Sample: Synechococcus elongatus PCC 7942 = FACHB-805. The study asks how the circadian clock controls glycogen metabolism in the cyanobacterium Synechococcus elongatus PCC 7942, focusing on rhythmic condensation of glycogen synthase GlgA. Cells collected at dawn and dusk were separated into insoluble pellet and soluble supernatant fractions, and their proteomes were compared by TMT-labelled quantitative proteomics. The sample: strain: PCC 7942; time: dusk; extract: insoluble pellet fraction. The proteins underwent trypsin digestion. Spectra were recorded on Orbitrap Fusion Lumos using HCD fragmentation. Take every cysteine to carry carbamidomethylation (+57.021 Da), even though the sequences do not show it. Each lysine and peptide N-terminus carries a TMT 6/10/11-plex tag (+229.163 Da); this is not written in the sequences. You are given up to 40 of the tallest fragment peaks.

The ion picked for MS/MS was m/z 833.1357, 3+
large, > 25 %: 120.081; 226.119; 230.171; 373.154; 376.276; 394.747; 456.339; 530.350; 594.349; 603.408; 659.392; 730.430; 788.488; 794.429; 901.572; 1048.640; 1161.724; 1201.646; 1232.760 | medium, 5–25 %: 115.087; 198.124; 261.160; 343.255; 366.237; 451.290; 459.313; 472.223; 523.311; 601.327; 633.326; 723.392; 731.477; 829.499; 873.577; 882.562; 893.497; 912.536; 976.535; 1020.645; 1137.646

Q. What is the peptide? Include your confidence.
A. LLFQGLFLAPQM[Oxidation]VAEAM[Oxidation]K
Confidence: 0.99

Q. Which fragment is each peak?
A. 376.28: y1, 523.31: y2, 594.35: y3, 723.39: y4, 794.43: y5, 893.50: y6, 633.33: y9^2+, 343.26: b1, 456.34: b2, 603.41: b3, 788.49: b5, 901.57: b6, 1048.64: b7, 1161.72: b8, 1232.76: b9, 459.31: y2-CH4SO, 530.35: y3-CH4SO, 659.39: y4-CH4SO, 730.43: y5-CH4SO, 829.50: y6-CH4SO, 976.54: y7-CH4SO, 1201.65: y9-CH4SO, 601.33: y9-CH4SO^2+, 873.58: a6, 1020.65: a7, 198.12: internal PQ-CO, 226.12: internal PQ, 261.16: internal LF, 373.15: internal PQM[Oxidation], 472.22: internal PQM[Oxidation]V, 120.08: Imm-F, 230.17: whole tag

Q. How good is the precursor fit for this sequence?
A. The mass error is -1.5 ppm, as the calculated m/z is 833.1369.